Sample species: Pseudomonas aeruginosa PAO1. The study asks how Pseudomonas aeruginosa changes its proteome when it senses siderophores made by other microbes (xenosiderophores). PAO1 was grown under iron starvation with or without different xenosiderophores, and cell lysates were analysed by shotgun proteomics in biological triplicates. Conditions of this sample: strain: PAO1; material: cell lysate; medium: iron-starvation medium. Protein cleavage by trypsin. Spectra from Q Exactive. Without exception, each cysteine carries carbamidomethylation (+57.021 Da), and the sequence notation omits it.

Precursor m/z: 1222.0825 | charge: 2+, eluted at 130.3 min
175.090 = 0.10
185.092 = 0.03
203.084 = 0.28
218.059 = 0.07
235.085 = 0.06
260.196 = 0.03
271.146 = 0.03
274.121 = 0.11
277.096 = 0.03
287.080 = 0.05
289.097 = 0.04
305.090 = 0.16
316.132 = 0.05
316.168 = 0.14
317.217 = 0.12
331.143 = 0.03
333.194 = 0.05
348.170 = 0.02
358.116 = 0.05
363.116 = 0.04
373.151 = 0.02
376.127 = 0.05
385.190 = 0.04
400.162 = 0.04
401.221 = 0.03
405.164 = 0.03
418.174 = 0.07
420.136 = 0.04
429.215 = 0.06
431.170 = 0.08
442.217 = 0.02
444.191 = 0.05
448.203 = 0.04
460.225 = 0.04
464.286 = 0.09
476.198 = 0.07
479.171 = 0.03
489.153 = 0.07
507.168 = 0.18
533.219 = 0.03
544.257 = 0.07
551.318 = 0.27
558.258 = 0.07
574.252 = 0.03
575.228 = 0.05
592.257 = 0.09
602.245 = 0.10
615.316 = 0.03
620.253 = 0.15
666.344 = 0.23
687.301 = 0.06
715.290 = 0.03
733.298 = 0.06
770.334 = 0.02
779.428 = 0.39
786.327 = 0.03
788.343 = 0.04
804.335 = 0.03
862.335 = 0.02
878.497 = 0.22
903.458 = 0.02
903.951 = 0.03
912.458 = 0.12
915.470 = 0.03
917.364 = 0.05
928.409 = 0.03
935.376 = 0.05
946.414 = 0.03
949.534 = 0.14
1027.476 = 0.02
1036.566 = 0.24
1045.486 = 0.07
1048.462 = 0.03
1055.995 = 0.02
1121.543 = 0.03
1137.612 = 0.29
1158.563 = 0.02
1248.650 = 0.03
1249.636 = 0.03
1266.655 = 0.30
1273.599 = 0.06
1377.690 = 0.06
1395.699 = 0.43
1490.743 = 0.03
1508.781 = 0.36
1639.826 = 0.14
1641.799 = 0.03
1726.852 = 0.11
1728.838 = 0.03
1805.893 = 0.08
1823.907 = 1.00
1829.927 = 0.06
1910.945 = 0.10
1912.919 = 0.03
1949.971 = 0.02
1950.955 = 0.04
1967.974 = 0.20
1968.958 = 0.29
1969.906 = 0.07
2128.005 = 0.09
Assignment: AMICGSPSMLEETSAVLDSFGLK
Probability: 0.99
Mods: only the fixed ones; Monoisotopic mass: 2442.1481 Da; Matched intensity: 76%; Bond coverage: 20 of 22; Protein match: Ferredoxin--NADP reductase (fpr, Q9HYK7); Taxon: Pseudomonas aeruginosa; Observed mass: 2442.150 Da
Peak identities:
y(2) 260.196
y(3) 317.217
y(4) 464.286
y(5) 551.318
y(6) 666.344
y(7) 779.428
y(8) 878.497
y(9) 949.534
y(10) 1036.566
y(11) 1137.612
y(12) 1266.655
y(13) 1395.699
y(14) 1508.781
y(15) 1639.826
y(16) 1726.852
y(17) 1823.907
y(17)(2+) 912.458
y(18) 1910.945
y(19) 1967.974
y(20) 2128.005
b(2) 203.084
b(3) 316.168
b(4) 476.198
b(5) 533.219
b(6) 620.253
b(8) 804.335
b(9) 935.376
b(10) 1048.462
y(12)-H2O 1248.650
y(12)-NH3 1249.636
y(13)-H2O 1377.690
y(17)-H2O 1805.893
y(17)-H2O(2+) 903.458
y(17)-NH3(2+) 903.951
y(20)-NH3(2+) 1055.995
b(6)-H2O 602.245
b(8)-H2O 786.327
b(9)-H2O 917.364
a(2) 175.090
a(4) 448.203
a(6) 592.257
internal SP 185.092
internal CG 218.059
internal IC 274.121
internal CGS-H2O 287.080
internal CGS 305.090
internal PSM 316.132
internal ICG 331.143
internal MIC 405.164
internal ICGS 418.174
internal PSML 429.215
internal PSMLE 558.258
internal PSMLEE 687.301